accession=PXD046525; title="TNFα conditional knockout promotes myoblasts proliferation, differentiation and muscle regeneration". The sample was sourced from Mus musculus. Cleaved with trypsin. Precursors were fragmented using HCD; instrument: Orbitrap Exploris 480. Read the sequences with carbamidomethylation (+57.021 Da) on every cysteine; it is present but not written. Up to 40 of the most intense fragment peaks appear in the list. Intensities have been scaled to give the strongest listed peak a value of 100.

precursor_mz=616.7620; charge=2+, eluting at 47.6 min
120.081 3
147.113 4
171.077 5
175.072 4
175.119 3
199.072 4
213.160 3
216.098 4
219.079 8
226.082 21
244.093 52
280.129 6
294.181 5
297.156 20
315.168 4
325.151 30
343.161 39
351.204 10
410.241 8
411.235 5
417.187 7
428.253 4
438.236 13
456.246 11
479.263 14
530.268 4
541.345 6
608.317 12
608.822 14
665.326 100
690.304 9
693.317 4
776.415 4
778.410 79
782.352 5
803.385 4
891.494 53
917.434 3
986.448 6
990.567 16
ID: DMGFTEEEFK (confidence 90%)
Mods: none; Theoretical neutral mass: 1231.5067 Da; Backbone bonds with an ion: 4 of 9; Source protein: Adenosine deaminase (Ada, P03958); Measured neutral mass: 1231.509 Da; Order taken from the database: D1-M2, G3-F4, T5-E8
Ion assignments:
  120.08 imm(F)
  147.11 y1
  219.08 a2
  294.18 y2
  782.35 y6
  986.45 y8
Probable co-eluting peptide: ENVLIGEGAGFK, charge 2, m/z 617.33; its peaks: b2 244.09, b3 343.16, y3 351.20, b4 456.25, y5 479.26, y7 665.33, y8 778.41, y9 891.49, y10 990.57